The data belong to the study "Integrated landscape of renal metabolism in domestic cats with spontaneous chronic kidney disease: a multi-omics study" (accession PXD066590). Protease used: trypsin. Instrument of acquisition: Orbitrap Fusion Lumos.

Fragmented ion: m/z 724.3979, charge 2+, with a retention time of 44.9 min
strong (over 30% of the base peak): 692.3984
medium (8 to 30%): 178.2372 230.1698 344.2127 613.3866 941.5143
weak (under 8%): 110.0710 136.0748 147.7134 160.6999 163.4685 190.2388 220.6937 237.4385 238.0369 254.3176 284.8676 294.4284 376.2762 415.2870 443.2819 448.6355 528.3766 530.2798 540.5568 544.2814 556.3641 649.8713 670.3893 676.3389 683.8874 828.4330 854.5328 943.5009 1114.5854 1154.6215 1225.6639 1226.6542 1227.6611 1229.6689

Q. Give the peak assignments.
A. 344.2127 b1, 443.2819 b2, 556.3641 b3, 613.3866 b4, 854.5328 b6, 828.4330 y8-CH4SO, 941.5143 y9-CH4SO, 544.2814 y10-NH3(2+), 415.2870 a2, 692.3984 prec-CH4SO(2+), 230.1698 tag ion

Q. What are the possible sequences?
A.
1. [TMT6plex]-NVIGLQM[Oxidation]GTNR, probability 99%